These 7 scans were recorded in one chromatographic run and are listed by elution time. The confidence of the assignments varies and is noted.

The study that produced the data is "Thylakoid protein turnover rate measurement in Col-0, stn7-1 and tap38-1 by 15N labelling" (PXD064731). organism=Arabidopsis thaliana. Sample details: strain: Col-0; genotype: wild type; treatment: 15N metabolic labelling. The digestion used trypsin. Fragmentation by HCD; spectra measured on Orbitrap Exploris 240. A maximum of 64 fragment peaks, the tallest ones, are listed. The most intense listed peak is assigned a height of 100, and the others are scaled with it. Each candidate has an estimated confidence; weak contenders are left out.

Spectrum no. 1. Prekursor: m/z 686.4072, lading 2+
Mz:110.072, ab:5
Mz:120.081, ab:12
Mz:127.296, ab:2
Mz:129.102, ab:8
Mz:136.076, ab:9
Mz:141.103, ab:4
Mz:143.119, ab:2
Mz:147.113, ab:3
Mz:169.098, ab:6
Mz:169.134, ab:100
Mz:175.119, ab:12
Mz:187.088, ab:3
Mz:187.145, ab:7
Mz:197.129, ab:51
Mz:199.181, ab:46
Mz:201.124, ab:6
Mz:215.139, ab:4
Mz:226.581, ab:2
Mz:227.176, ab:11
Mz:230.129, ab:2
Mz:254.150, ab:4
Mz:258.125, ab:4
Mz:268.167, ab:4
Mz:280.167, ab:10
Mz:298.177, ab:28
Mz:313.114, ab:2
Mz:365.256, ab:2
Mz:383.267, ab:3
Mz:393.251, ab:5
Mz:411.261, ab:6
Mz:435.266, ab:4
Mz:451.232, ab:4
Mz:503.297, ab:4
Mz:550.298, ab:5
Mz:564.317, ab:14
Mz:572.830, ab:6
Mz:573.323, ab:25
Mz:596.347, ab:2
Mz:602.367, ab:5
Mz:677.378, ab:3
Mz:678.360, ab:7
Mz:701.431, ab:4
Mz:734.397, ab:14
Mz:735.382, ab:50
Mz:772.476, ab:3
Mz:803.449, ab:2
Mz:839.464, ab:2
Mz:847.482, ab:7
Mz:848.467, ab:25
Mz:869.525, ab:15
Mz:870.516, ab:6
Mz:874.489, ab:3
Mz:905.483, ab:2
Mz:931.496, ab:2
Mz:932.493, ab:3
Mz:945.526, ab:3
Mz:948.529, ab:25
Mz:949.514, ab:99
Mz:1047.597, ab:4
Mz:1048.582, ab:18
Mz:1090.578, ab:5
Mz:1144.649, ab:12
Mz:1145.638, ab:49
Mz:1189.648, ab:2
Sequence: LIPVTLGQVFQ[+0.9840]R, probability 98%
Share of listed intensity explained: 75%
Order not shown by the fragments: F10-Q11
Ions assigned: internal-PV-CO (169.134) | y8 (949.514) | internal-PV (197.129) | y6 (735.382) | y10 (1145.638) | a2 (199.181) | internal-PVT (298.177) | y10^2 (573.323) | y7 (848.467) | y9 (1048.582) | y10-H2O^2 (564.317) | y1 (175.119) | immonium F (120.081) | b2 (227.176) | internal-PVT-H2O (280.167) | internal-TL-CO (187.145) | y5 (678.360) | internal-VT (201.124) | internal-IPVT (411.261) | y4 (550.298) | y3 (451.232) | internal-TL (215.139) | y8-NH3 (932.493) | y8-H2O (931.496)

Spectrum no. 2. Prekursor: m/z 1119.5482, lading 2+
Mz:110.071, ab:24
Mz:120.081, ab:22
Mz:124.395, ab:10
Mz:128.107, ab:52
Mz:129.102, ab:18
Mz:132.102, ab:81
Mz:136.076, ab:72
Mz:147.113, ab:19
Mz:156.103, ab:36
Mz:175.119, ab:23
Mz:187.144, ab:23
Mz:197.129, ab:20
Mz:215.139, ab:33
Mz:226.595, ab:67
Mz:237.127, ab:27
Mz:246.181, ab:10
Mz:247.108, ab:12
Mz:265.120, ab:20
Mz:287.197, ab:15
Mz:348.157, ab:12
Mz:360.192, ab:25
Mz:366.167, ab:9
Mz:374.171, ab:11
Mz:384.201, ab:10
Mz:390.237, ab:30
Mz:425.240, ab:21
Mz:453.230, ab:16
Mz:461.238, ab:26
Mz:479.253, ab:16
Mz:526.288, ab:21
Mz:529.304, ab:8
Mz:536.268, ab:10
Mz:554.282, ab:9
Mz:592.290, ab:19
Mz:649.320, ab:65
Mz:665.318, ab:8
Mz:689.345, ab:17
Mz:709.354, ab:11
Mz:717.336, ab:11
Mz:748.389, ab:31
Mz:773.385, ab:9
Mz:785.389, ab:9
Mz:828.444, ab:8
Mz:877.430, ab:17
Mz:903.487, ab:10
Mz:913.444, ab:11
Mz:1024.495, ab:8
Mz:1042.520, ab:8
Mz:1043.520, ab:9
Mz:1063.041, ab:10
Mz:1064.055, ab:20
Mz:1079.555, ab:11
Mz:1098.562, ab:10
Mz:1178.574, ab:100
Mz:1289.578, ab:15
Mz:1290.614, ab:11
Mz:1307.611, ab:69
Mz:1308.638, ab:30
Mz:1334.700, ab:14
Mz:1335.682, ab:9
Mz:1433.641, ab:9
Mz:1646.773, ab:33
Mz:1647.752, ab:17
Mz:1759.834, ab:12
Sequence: LTYTLD[-18.0106]EIEGPFEVGSDGSVK, probability 85%
Share of listed intensity explained: 55%
Order not shown by the fragments: L1-T2, Y3-T4, L5-D6, E7-I8, G10-P11, S16-D17, G18-S19
Ions assigned: y12 (1178.574) | immonium Y (136.076) | y13 (1307.611) | y7 (649.320) | b2 (215.139) | b15 (1646.773) | y8 (748.389) | y4 (390.237) | b4-H2O (461.238) | b3-H2O (360.192) | a2 (187.144) | immonium F (120.081) | b2-H2O (197.129) | internal-TY (265.120) | y1 (147.113) | y6 (592.290) | y1-H2O (129.102) | b6 (689.345) | y9 (877.430) | b4 (479.253) | y13-H2O (1289.578) | y17 (1759.834) | internal-TY-H2O (247.108) | internal-TYT-H2O (348.157) | internal-PFE (374.171) | y2 (246.181) | internal-TYT (366.167) | b9-H2O+i (1043.520) | b9-H2O (1042.520) | y10 (1024.495)

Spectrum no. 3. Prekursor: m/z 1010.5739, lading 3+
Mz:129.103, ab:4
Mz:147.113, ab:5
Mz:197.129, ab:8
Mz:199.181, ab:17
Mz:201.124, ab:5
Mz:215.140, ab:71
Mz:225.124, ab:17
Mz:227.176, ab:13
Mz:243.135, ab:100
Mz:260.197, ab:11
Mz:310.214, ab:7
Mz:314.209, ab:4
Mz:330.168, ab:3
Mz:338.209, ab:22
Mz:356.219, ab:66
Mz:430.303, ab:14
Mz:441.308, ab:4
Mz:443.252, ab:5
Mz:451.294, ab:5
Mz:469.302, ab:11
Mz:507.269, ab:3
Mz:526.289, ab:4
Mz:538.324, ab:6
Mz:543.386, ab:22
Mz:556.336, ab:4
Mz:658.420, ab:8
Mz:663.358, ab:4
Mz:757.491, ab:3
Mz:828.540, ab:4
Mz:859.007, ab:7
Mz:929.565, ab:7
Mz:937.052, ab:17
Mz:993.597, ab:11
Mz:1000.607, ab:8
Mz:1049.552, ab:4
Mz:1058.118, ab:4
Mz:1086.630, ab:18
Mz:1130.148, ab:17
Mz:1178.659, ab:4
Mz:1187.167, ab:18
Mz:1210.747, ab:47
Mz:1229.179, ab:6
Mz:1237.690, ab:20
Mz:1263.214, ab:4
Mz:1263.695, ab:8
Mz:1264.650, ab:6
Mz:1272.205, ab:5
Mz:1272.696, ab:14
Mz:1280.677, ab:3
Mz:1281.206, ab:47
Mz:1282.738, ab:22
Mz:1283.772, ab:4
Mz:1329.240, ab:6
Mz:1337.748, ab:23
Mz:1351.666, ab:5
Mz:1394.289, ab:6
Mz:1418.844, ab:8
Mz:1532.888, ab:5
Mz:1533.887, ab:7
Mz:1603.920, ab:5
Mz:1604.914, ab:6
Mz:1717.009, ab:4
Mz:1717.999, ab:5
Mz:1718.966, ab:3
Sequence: EIILSTNSGQ[+0.9840]IGVLANHAPIATAVDIGILK, probability 98%
Share of listed intensity explained: 88%
Order not shown by the fragments: E1-I2, G12-V13, H17-A18, P19-I20, T22-A23, G27-I28
Ions assigned: b2 (243.135) | a2 (215.140) | b3 (356.219) | y26^2 (1281.206) | y12 (1210.747) | y27^2 (1337.748) | y5 (543.386) | b3-H2O (338.209) | y25^2 (1237.690) | y24^2 (1187.167) | y22^2 (1086.630) | internal-II-CO (199.181) | b2-H2O (225.124) | y23^2 (1130.148) | y19^2 (937.052) | y26-NH3^2 (1272.696) | y4 (430.303) | internal-II (227.176) | y2 (260.197) | b4 (469.302) | y20^2 (993.597) | y6 (658.420) | y10 (1000.607) | y14 (1418.844) | y15+i (1533.887) | y9 (929.565) | y17^2 (859.007) | y16+i (1604.914) | b5-H2O (538.324) | y28^2 (1394.289) | y25-NH3^2 (1229.179) | y27-NH3^2 (1329.240) | y17+i (1717.999) | y16 (1603.920) | b4-H2O (451.294) | y15 (1532.888) | y1 (147.113) | internal-LS (201.124) | y26-H2O^2 (1272.205) | internal-ILS (314.209) | y17 (1717.009) | y24-NH3^2 (1178.659) | y1-H2O (129.103) | b5 (556.336) | a4 (441.308) | y21^2 (1058.118) | y7 (757.491)

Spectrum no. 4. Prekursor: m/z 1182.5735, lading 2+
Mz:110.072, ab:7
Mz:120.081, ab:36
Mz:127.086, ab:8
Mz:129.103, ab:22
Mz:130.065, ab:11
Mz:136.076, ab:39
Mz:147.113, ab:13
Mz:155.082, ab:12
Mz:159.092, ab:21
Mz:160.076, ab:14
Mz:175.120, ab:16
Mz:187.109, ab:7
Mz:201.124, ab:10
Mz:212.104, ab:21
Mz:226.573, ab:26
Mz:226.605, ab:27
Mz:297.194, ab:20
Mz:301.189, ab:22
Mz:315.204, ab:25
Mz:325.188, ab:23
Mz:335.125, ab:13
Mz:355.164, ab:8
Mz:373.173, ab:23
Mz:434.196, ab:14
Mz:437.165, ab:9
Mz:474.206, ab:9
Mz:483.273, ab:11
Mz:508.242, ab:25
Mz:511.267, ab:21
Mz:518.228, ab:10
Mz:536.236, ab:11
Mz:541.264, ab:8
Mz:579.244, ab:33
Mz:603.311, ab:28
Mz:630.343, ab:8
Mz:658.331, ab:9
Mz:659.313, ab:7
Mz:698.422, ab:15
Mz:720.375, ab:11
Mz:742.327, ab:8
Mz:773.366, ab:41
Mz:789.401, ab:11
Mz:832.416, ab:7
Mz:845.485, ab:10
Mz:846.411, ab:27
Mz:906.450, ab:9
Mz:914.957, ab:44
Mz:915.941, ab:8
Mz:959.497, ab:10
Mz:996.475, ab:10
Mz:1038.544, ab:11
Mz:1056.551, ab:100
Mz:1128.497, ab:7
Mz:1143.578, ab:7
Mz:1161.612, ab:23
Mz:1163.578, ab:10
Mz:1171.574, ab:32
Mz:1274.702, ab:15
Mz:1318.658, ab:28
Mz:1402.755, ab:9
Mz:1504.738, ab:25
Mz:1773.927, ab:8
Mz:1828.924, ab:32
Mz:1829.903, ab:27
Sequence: TDVGYPGGLWFDPLGWGSGSPAK, probability 99%
Share of listed intensity explained: 56%
Order not shown by the fragments: T1-G4, P6-L9, G15-W16, G17-S20, P21-A22
Ions assigned: y11 (1056.551) | y18^2 (914.957) | immonium Y (136.076) | immonium F (120.081) | y12 (1171.574) | y13 (1318.658) | y7 (603.311) | y9 (846.411) | y3 (315.204) | y14 (1504.738) | a5 (508.242) | b4 (373.173) | internal-PGGL (325.188) | y1-H2O (129.103) | immonium W (159.092) | internal-PGG (212.104) | internal-PGGLW (511.267) | y3-H2O (297.194) | y1 (147.113) | internal-PG (155.082) | y11-H2O (1038.544) | b5 (536.236) | y10 (959.497) | y2-NH3 (201.124) | b5-H2O (518.228) | y18-NH3^2 (906.450) | b4-H2O (355.164) | internal-PG-CO (127.086)

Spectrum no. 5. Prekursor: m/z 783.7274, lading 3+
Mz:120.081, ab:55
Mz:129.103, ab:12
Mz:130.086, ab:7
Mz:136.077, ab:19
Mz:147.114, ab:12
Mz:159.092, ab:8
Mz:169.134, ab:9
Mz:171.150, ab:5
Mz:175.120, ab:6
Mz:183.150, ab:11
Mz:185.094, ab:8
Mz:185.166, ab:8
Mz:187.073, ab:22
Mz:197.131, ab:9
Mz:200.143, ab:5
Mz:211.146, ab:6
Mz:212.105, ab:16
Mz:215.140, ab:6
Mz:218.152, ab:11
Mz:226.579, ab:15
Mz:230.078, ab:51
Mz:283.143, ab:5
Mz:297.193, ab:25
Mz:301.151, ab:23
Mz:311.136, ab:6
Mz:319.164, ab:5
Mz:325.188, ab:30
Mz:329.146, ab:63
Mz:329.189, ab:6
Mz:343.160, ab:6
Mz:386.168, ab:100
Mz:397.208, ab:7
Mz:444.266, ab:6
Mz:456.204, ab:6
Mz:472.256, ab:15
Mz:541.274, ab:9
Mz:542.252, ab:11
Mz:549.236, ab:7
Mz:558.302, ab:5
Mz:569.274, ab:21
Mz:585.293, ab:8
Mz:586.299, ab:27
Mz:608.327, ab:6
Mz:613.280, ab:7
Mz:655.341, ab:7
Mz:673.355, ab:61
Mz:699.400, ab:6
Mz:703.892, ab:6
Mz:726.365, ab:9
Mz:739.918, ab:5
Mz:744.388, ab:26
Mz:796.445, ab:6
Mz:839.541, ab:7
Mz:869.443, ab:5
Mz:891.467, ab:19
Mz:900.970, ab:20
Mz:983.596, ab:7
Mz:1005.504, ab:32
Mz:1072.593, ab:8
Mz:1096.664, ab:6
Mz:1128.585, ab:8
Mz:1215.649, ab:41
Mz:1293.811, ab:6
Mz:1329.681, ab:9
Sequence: [+43.0058]-GEVGYPGGIFNPLNFAPTQEAK, probability 85%
Share of listed intensity explained: 69%
Order not shown by the fragments: G1-E2, P6-F10, P12-L13, P17-E20
Ions assigned: b4 (386.168) | b3 (329.146) | y6 (673.355) | immonium F (120.081) | b2 (230.078) | y11 (1215.649) | y9 (1005.504) | internal-NPL (325.188) | internal-PGGIFN (586.299) | y7 (744.388) | a3 (301.151) | y17^2 (900.970) | y8 (891.467) | immonium Y (136.077) | internal-NP (212.105) | internal-IFNP (472.256) | y1 (147.114) | y1-H2O (129.103) | internal-PL-CO (183.150) | y2 (218.152) | y12 (1329.681) | y6-H2O (655.341) | b5 (549.236) | y1-NH3 (130.086) | internal-PL (211.146) | y11^2 (608.327) | b3-H2O (311.136)

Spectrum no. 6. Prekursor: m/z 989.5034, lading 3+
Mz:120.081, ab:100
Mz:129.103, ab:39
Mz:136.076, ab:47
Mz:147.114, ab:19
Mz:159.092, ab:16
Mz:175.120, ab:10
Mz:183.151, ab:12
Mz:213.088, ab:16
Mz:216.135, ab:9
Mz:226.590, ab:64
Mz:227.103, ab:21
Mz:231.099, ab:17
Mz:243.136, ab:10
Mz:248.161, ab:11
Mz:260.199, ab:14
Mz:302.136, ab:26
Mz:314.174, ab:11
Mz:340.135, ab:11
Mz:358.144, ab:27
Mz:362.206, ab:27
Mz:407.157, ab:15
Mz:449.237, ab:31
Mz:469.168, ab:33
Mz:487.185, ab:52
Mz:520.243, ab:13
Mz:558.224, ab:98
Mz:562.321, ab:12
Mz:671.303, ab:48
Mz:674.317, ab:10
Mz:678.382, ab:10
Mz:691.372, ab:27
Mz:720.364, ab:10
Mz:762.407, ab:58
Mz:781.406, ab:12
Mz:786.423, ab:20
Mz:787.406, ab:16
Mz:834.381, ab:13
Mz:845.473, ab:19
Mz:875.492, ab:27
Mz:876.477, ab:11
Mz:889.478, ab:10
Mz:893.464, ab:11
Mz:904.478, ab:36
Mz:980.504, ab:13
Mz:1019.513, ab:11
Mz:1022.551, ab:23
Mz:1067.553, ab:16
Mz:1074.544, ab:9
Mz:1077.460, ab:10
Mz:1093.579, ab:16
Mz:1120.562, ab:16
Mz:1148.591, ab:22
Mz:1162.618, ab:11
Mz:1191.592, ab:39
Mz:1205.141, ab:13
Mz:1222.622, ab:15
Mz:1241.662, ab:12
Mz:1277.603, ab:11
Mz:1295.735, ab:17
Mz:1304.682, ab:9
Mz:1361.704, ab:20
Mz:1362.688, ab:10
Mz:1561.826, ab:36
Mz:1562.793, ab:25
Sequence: C[+39.9949]ITEALYQDLSKPELEAFLAEISNTK, probability 70%
Ions assigned: immonium F (120.081) | b5 (558.224) | y7 (762.407) | b4 (487.185) | b6 (671.303) | immonium Y (136.076) | y1-H2O (129.103) | y14 (1561.826) | b4-H2O (469.168) | y4 (449.237) | y8 (875.492) | y3 (362.206) | b3 (358.144) | y6 (691.372) | internal-TEA (302.136) | y9 (1022.551) | y20^2 (1148.591) | internal-PE (227.103) | y15^2 (845.473) | y1 (147.114) | internal-TE (231.099) | internal-TE-H2O (213.088) | y10 (1093.579) | internal-YQD (407.157) | y11 (1222.622) | internal-LYQD (520.243) | y21^2 (1205.141) | b7 (834.381) | y5 (562.321) | y14^2 (781.406) | b3-H2O (340.135) | y2 (248.161) | internal-EAL (314.174) | b9 (1077.460) | internal-EL (243.136) | internal-SK (216.135)

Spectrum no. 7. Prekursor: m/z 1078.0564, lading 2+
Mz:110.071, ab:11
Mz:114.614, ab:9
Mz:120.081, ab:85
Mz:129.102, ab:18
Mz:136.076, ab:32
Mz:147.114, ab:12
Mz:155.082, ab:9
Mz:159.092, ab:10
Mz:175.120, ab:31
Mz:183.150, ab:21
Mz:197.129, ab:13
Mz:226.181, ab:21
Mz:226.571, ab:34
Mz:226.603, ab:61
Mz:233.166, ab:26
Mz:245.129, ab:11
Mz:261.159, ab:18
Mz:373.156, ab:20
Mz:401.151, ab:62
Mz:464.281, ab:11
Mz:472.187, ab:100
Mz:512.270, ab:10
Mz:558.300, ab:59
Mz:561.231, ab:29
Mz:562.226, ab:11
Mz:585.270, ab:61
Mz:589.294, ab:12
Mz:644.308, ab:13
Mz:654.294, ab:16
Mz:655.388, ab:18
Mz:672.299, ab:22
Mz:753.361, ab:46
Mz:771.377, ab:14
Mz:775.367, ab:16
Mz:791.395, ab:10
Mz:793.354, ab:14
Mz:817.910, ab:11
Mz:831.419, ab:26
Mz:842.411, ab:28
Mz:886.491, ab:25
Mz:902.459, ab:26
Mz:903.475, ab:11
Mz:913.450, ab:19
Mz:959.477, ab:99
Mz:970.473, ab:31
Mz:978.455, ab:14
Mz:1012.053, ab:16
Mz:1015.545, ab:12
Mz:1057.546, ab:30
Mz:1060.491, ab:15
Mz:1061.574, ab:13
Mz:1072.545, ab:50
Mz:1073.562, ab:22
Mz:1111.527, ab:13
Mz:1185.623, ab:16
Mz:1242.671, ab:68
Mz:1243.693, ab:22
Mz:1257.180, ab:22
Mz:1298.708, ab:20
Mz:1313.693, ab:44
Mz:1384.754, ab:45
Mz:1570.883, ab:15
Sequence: C[+39.9949]TGVALSVAAGLLGAC[+57.0215]LPGTGAR, probability 70%
Ions assigned: b5 (472.187) | y10 (959.477) | y13 (1242.671) | b4 (401.151) | b6 (585.270) | y6 (558.300) | y11 (1072.545) | b8-H2O (753.361) | y15 (1384.754) | y14 (1313.693) | b11 (970.473) | y1 (175.120) | b9 (842.411) | y9 (902.459) | y8 (831.419) | b7 (672.299) | a4 (373.156) | b10 (913.450) | y12 (1185.623) | b7-H2O (654.294) | b8 (771.377) | a7 (644.308) | internal-PG (155.082)